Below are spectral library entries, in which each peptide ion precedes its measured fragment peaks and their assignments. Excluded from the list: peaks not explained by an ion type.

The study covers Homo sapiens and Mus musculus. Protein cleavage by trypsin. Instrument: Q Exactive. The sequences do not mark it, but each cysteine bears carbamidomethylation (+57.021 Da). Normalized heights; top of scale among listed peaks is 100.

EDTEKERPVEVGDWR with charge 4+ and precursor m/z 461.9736
102.0550 23 a1
159.0908 8 Imm-W
169.1325 6 int PV-CO
173.0551 4 int GD
175.1185 19 y1
197.1283 5 int PV
227.0653 3 b2-H2O
238.6153 4 y3++
245.0754 4 b2
328.1121 4 b3-H2O
344.1706 6 y2-NH3
361.1969 100 y2
435.6991 6 b7-H2O++
476.2232 13 y3
484.2266 8 b8-H2O++
533.2442 35 y4
533.7596 25 b9-H2O++
542.7686 5 b9++
598.2797 28 b10-H2O++
607.2891 11 b10++
632.3118 6 y5
870.3922 4 b7-H2O
Match probability: 99%

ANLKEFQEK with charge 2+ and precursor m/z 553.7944
101.0710 12 Imm-Q
102.0553 8 Imm-E
120.0810 8 Imm-F
129.1020 100 y1-H2O
130.0867 12 y1-NH3
147.1122 38 y1
158.0920 11 a2
169.0600 21 b2-NH3
186.0873 92 b2
242.1853 11 int LK
258.1432 9 y2-H2O
276.1542 10 y2
404.7144 7 y6++
518.2746 22 y8++
551.2835 8 y4
662.3114 20 y5-H2O
680.3220 59 y5
808.4154 50 y6
921.4941 27 y7
Match probability: 99%